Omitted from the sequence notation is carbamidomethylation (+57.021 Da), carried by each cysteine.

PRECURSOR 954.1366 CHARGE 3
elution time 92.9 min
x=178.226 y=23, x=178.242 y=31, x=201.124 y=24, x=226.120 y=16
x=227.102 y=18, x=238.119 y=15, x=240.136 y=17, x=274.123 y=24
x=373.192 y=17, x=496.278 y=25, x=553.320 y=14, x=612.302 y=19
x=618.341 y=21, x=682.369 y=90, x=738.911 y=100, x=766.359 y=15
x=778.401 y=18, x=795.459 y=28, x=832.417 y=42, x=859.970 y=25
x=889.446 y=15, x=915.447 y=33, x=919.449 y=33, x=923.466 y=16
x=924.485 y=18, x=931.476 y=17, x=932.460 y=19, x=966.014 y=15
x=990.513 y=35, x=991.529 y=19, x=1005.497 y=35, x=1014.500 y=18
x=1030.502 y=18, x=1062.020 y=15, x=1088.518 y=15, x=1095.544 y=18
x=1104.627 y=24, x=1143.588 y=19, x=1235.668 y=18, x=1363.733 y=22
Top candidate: ICKPLHELIMQLLEET[Phospho]PEEKQTT (0.99)
Modifications: phosphorylation on T16
Molecular formula: C121H203N30O43PS2
Calculated mass: 2859.3799 Da
Precursor mass error: +2.8 ppm
Bonds covered: 10 of 22
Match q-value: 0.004
Protein: Platelet-activating factor acetylhydrolase IB subunit alpha2 (Pafah1b2, Q61206)
Protein positions: 205-227
Neutral mass: 2859.388 Da
Peak identities:
227.102,int. PE
274.123,b2
373.192,int. IMQ
496.278,b8²⁺
612.302,int. PEEKQ
618.341,b10²⁺
682.369,b11²⁺
738.911,b12²⁺
795.459,b13²⁺
832.417,y7
859.970,b14²⁺
915.447,y8-H3PO4
924.485,b15²⁺
966.014,b16-H3PO4²⁺
991.529,b8
1104.627,b9
1143.588,b19-H3PO4²⁺
1235.668,b10
1363.733,b11

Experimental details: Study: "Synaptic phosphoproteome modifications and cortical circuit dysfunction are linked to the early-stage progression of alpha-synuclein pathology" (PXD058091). Sample origin: Mus musculus. The enzyme used for digestion was trypsin. Acquisition: HCD on Orbitrap Fusion Lumos.